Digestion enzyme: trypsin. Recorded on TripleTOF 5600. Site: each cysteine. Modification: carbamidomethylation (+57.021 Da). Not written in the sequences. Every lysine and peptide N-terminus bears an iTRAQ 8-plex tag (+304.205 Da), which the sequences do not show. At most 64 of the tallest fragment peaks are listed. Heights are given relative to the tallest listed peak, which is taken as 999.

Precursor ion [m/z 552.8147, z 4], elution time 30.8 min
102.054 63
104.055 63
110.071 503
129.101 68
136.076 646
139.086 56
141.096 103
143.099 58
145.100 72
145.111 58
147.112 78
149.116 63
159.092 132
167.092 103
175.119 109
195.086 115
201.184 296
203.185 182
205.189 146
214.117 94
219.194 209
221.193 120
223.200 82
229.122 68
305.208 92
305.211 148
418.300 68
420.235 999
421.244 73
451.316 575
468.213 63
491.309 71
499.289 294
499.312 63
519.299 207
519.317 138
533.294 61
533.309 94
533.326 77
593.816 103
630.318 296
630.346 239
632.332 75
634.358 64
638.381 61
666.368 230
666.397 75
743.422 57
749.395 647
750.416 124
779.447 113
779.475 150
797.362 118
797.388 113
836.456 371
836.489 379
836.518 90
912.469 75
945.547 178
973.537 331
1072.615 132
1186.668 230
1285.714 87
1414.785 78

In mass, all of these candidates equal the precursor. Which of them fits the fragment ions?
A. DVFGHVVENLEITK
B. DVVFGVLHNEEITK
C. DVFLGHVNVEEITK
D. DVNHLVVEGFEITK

(C)

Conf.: 99%
Peak annotations: y1 (451.316) | b1 (420.235) | b2 (519.317) | b3 (666.368) | b4 (779.447) | b5 (836.489) | b6 (973.537) | b7 (1072.615) | b8 (1186.668) | b9 (1285.714) | b10 (1414.785) | y12-H2O(2+) (836.456) | b9-H2O(2+) (634.358) | a2 (491.309) | a3 (638.381) | a6 (945.547) | immonium E (102.054) | immonium H (110.071) | whole tag (305.211)